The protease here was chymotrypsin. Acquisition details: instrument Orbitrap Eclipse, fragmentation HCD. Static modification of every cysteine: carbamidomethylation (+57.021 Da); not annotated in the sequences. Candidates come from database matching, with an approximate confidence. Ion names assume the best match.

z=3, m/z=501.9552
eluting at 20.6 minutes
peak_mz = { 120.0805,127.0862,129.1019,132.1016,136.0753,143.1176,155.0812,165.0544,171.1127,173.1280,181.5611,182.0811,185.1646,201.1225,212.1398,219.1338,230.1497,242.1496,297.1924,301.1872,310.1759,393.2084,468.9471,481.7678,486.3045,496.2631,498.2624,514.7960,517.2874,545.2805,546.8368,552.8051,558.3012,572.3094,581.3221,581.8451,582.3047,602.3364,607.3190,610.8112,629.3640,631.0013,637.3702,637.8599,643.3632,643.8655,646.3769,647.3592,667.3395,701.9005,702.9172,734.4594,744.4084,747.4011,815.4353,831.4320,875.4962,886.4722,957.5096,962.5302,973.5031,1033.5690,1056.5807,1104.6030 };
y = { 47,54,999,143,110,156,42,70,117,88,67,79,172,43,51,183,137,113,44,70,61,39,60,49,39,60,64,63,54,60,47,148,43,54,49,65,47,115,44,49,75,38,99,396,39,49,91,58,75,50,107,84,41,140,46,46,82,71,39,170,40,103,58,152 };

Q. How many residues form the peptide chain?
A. It has 15 residues.

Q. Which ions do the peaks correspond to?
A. [(132.1016, "y1 +L"), (219.1338, "y2 +S"), (747.4011, "y7"), (875.4962, "y8 +K"), (962.5302, "y9 +S"), (481.7678, "y9(2+)"), (1033.5690, "y10 +A"), (517.2874, "y10(2+)"), (1104.6030, "y11 +A"), (552.8051, "y11(2+)"), (602.3364, "y12(2+) +V"), (637.8599, "y13(2+) +A"), (701.9005, "y14(2+) +K"), (230.1497, "b2 +TK"), (301.1872, "b3 +A"), (629.3640, "b7"), (643.3632, "b13(2+)"), (201.1225, "y2-18"), (212.1398, "b2-18"), (242.1496, "int. AVA"), (643.8655, "b13(2+) isotope")]

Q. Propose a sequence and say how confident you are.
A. TKAVAASKERSGVSL (prob. 99%)

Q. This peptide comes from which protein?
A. Histone H1.4 (H1-4, P10412), residues 45 to 59; the same sequence is also encoded elsewhere (other genes: 2).

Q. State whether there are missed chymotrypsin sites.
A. No, none.